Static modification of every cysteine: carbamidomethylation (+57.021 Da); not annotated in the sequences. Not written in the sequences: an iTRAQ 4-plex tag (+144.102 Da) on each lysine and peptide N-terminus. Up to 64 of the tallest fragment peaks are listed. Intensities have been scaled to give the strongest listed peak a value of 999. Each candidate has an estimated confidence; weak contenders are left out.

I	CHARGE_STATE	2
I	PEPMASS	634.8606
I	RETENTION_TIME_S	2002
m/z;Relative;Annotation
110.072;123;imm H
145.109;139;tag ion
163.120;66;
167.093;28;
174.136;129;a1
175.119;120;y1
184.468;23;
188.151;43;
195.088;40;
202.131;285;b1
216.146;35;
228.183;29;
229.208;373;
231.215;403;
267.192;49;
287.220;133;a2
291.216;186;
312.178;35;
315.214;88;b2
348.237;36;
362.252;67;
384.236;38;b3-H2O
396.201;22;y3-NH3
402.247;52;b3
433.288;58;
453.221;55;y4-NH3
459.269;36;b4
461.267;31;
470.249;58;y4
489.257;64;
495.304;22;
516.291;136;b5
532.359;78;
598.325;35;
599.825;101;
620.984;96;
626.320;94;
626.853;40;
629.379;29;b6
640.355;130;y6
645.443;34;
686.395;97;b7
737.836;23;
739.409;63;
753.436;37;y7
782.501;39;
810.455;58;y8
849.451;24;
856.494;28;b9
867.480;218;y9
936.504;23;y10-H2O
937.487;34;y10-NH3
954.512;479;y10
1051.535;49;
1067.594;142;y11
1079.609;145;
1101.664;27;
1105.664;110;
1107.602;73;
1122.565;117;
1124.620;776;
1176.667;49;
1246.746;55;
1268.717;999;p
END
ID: GISGGIGIGHTR, firm, 99%
Modifications: only the fixed ones
Monoisotopic mass: 1267.7119 Da
Matched intensity: 51%
Protein: Glutamine--fructose-6-phosphate aminotransferase [isomerizing] (glmS, Q5F584)
Location: 63-74
Organism: Neisseria gonorrhoeae
Order not shown by the fragments: H10-T11

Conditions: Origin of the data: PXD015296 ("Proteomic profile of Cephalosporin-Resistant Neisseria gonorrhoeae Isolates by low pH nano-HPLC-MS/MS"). This sample is of Neisseria gonorrhoeae origin. The sample: material: cells; medium: GC agar; time: 20 h growth; extract: whole-cell lysate, tryptic peptides; itraq channels: reference strain ATCC 49226 (114) and three cephalosporin-resistant clinical isolates (115, 116, 117). Proteolysis: trypsin. What were the spectra measured on? Q Exactive.